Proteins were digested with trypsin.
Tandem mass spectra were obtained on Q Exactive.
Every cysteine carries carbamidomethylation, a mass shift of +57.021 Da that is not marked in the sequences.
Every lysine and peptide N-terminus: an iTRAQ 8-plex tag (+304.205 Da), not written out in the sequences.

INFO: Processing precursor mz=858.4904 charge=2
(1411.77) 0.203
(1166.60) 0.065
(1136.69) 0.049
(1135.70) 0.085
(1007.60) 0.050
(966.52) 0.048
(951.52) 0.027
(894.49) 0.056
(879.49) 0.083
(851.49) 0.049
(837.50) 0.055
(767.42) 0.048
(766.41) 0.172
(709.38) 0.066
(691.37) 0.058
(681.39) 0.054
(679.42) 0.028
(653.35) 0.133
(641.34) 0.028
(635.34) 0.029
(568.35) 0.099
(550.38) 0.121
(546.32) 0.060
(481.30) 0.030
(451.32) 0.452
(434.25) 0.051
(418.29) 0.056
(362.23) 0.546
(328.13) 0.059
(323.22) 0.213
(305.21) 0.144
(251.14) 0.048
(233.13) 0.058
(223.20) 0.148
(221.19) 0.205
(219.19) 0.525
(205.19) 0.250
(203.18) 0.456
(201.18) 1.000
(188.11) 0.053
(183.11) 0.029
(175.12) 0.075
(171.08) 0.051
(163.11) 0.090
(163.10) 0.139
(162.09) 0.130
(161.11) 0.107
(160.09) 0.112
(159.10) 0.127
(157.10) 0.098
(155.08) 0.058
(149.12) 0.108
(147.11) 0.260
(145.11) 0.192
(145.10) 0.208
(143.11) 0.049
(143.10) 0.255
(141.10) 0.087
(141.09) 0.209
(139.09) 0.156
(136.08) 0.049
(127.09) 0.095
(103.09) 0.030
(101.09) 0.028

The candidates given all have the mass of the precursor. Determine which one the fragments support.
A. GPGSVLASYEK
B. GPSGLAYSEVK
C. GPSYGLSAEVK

It is C, GPSYGLSAEVK.

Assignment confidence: confident, 99%
Matched peaks: [(136.08, "Y immonium"), (305.21, "intact tag"), (362.23, "b1"), (451.32, "y1"), (546.32, "b3"), (550.38, "y2"), (679.42, "y3"), (681.39, "a4"), (691.37, "b4-H2O"), (709.38, "b4"), (766.41, "b5"), (837.50, "y5"), (851.49, "a6"), (879.49, "b6"), (966.52, "b7"), (1007.60, "y7"), (1166.60, "b9")]